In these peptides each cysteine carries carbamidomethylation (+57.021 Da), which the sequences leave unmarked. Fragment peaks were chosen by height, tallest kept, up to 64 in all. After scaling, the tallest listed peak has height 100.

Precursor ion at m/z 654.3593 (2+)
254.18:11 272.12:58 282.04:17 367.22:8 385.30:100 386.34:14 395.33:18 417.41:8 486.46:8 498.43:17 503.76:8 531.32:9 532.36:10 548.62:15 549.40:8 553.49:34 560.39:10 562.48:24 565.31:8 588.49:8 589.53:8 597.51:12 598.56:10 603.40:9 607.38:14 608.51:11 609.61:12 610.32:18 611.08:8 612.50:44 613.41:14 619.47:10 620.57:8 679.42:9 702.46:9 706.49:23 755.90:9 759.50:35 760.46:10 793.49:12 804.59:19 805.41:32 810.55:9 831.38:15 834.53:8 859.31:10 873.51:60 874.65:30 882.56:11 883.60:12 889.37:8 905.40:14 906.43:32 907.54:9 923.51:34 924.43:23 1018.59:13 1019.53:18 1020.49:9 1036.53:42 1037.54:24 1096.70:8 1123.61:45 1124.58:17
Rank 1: ALSYNFNILPR [99%]
Mods: none
Chemical formula: C61H94N16O16
Theoretical neutral mass: 1306.7034 Da
Precursor error: +0.5 ppm
Protein match: Putative pantothenate kinase subunit (TCDM_08599, V5AS13)
Residues: 40-50
Organism: Trypanosoma cruzi
Measured neutral mass: 1306.704 Da
Order not shown by the fragments: A1-L2, L9-R11
Fragment assignments:
254.18 11 b3-H2O or y2-H2O
272.12 58 y2 or b3
282.04 17 ?
367.22 8 y3-H2O
385.30 100 y3
386.34 14 y3+i
395.33 18 ?
417.41 8 b4-H2O
486.46 8 ?
498.43 17 y4
503.76 8 ?
531.32 9 b5-H2O
532.36 10 ?
548.62 15 ?
549.40 8 ?
553.49 34 y9-H2O(2+)
560.39 10 ?
562.48 24 y9(2+)
565.31 8 ?
588.49 8 ?
589.53 8 ?
597.51 12 ?
598.56 10 ?
603.40 9 ?
607.38 14 ?
608.51 11 ?
609.61 12 ?
610.32 18 ?
611.08 8 ?
612.50 44 y5
613.41 14 y5+i
619.47 10 ?
620.57 8 ?
679.42 9 ?
702.46 9 ?
706.49 23 ?
755.90 9 ?
759.50 35 y6
760.46 10 y6+i
793.49 12 ?
804.59 19 ?
805.41 32 ?
810.55 9 ?
831.38 15 ?
834.53 8 ?
859.31 10 ?
873.51 60 y7
874.65 30 y7+i
882.56 11 ?
883.60 12 ?
889.37 8 ?
905.40 14 b8-H2O
906.43 32 b8-NH3
907.54 9 b8-NH3+i
923.51 34 b8
924.43 23 b8+i
1018.59 13 b9-H2O
1019.53 18 b9-NH3 or y8-NH3
1020.49 9 ?
1036.53 42 y8
1037.54 24 y8+i
1096.70 8 ?
1123.61 45 y9
1124.58 17 y9+i

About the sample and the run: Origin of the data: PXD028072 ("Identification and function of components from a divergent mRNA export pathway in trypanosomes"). organism=Trypanosoma cruzi Dm28c. Affinity-purified proteins were run into 4–12% NuPAGE gel, silver-stained, excised and digested in-gel with trypsin; peptides were analysed by nano LC-MS/MS on C18 with an Orbitrap (data-dependent CID). Recorded for this sample: strain: Dm28c; genotype: wild type. Protein cleavage by trypsin. Instrument = LTQ Orbitrap XL ETD. Expect fragment mass errors of up to 0.5 m/z.